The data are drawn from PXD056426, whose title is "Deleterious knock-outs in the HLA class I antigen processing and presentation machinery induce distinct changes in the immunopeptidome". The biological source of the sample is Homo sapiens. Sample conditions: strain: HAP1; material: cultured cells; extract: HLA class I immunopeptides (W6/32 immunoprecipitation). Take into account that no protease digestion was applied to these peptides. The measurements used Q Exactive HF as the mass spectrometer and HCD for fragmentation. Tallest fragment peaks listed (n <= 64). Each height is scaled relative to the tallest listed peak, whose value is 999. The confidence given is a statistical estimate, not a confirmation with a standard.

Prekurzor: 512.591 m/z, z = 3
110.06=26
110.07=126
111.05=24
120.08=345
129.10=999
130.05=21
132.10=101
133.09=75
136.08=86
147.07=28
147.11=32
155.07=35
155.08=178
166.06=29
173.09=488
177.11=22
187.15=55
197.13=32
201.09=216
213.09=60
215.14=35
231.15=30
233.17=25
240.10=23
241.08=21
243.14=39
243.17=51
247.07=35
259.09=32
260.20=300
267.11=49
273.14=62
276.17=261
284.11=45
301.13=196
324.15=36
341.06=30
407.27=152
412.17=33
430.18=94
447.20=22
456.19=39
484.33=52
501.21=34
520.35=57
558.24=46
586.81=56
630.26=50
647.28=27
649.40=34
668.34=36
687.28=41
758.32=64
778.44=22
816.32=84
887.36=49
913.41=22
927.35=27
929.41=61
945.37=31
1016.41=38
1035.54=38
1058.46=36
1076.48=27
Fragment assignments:
132.10	y1 +L
260.20	y2 +K
407.27	y3 +F
520.35	y4 +I
649.40	y5 +E
778.44	y6 +E
1035.54	y8 +EQ
586.81	y9^2 +H
668.34	y10^2 +Y
201.09	b2 +AE
501.21	b4 +YH
630.26	b5 +E
758.32	b6 +Q
887.36	b7 +E
1016.41	b8 +E
243.17	y2-17
173.09	a2
215.14	internal EI-28
241.08	internal EE-18
243.14	internal EI
259.09	internal EE
267.11	internal HE
273.14	internal YH-28
276.17	internal FK
301.13	internal YH
412.17	internal EYH-18
430.18	internal EYH
558.24	internal YHEQ
110.07	immonium H
120.08	immonium F
136.08	immonium Y
Ranked matches: {"AEYHEQEEIFKL": "very high"}
Mods: none | Matched intensity: 58% | Backbone bonds with an ion: 10 of 11 | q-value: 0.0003 | Residues the ladder does not order: A1-E2